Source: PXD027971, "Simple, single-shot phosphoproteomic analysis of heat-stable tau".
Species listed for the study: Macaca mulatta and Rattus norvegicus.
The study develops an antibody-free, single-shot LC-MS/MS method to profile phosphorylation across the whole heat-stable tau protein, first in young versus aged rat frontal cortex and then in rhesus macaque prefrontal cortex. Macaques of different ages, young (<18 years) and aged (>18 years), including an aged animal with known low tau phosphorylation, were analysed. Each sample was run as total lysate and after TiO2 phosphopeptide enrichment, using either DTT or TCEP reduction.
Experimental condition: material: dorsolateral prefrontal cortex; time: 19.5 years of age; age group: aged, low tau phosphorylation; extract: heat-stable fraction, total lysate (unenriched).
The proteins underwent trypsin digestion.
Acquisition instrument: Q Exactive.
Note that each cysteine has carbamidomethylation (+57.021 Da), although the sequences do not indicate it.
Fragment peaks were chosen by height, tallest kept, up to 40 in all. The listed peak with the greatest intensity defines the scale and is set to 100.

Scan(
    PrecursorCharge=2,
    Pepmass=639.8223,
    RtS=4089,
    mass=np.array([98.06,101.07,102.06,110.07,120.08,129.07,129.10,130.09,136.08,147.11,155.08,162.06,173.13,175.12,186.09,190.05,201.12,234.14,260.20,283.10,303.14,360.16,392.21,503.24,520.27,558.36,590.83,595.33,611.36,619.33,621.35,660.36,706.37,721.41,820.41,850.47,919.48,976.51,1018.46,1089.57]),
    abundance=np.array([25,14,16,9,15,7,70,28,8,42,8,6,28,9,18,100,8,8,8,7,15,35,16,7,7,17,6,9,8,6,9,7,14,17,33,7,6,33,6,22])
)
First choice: (+42.01)-M(+15.99)IGVNSVQSASK, probability 99%
Monoisotopic mass: 1277.6286 Da
Error: +1.2 ppm
Explained intensity: 65%
Marked peaks: 101.07 (imm(Q)), 129.10 (y1-H2O), 130.09 (y1-NH3), 147.11 (y1), 162.06 (a1), 190.05 (b1), 234.14 (y2), 303.14 (b2), 360.16 (b3), 392.21 (y4), 503.24 (y5-NH3), 520.27 (y5), 619.33 (y6), 706.37 (y7), 820.41 (y8), 919.48 (y9), 976.51 (y10), 1089.57 (y11)